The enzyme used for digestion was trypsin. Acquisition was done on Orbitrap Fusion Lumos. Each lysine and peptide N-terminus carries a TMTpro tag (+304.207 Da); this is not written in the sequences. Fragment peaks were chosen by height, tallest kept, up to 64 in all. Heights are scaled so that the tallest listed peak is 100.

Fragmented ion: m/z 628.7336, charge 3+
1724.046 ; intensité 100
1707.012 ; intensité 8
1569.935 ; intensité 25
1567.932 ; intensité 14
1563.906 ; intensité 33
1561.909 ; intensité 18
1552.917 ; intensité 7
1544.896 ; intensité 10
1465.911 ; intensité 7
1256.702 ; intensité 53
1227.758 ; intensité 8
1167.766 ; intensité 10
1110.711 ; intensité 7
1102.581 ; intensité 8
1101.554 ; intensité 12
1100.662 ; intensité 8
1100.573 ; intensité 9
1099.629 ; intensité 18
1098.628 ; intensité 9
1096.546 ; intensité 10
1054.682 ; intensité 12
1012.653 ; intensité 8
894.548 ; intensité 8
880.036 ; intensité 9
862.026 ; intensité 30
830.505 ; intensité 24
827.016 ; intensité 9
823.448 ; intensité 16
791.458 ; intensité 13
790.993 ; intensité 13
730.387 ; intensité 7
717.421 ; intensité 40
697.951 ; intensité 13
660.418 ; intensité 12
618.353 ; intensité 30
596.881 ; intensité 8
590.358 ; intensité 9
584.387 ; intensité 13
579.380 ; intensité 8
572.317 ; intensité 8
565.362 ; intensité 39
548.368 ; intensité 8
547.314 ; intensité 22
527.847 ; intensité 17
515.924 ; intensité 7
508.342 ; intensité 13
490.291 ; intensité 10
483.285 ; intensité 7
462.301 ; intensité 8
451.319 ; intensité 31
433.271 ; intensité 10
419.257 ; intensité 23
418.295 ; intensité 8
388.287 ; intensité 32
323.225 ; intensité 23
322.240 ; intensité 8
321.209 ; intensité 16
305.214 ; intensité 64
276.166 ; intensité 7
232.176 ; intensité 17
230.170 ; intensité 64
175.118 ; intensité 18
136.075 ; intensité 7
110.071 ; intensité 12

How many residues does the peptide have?
11 residues.

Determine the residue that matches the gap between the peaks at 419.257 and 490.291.
Gap 71.034: alanine (A), residue mass 71.037.

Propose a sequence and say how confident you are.
NAGAVIGKGGK
Match probability: 0.99
Not ruled out: none

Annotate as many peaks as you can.
305.21: intact tag; 419.26: b1; 451.32: y1; 462.30: a2; 490.29: b2; 508.34: y2; 527.85: y5(2+); 547.31: b3; 565.36: y3; 584.39: y6(2+); 590.36: a4; 618.35: b4; 660.42: b8(2+); 697.95: y9(2+); 717.42: b5; 830.51: b6; 1054.68: y5; 1167.77: y6

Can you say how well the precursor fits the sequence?
Theory gives m/z 628.7331; the error is then +0.8 ppm.

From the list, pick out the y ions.
y1, y2, y3, y5, y6 and y9.

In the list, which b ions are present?
b1, b2, b3, b4, b5, b6 and b8.